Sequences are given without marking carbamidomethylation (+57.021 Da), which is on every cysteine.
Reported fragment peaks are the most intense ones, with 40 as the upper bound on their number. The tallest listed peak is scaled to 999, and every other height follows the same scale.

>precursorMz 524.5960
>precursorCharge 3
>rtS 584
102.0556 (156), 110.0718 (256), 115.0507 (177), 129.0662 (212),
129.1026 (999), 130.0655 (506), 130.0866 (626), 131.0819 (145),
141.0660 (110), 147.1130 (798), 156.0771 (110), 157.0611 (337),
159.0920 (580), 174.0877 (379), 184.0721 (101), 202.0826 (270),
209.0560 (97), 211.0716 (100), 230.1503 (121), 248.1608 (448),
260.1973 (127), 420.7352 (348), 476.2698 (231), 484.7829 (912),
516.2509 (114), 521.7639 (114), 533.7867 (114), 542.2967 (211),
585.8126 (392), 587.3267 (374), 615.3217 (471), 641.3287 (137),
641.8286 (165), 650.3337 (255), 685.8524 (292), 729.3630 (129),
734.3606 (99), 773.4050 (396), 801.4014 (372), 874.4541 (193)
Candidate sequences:
  NSAESDGMRRAHIK	99%
Modifications: none | Molecular formula: C62H106N24O22S | Theoretical neutral mass: 1570.7634 Da | Error: +1.7 ppm | Explained intensity: 55% | Bond coverage: 8 of 13 | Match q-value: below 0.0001 | Protein: Xaa-Pro aminopeptidase 1 (Xpnpep1, Q6P1B1) | Species: Mus musculus
Assignments:
ion	m/z
immonium E	102.06
immonium H	110.07
y1-H2O	129.10
y1-NH3	130.09
y1	147.11
a2	174.09
b2-H2O	184.07
b2	202.08
y2	260.20
y8-NH3++	476.27
y8++	484.78
y9-NH3++	533.79
y9++	542.30
y10++	585.81
y11-H2O++	641.33
y11-H2O++ isotope	641.83
y11++	650.33
y12++	685.85
y13++	729.36

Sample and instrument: The sample originates from Mus musculus. The study measures protein turnover and expression of intestinal epithelial cell proteins in mice by in vivo stable isotope labelling over time. Five intestinal segments are compared, and germ-free mice are compared with conventionally raised mice. The sample: fraction: SAX fraction pH 11. The sample was digested using trypsin. MS/MS fragmentation: HCD.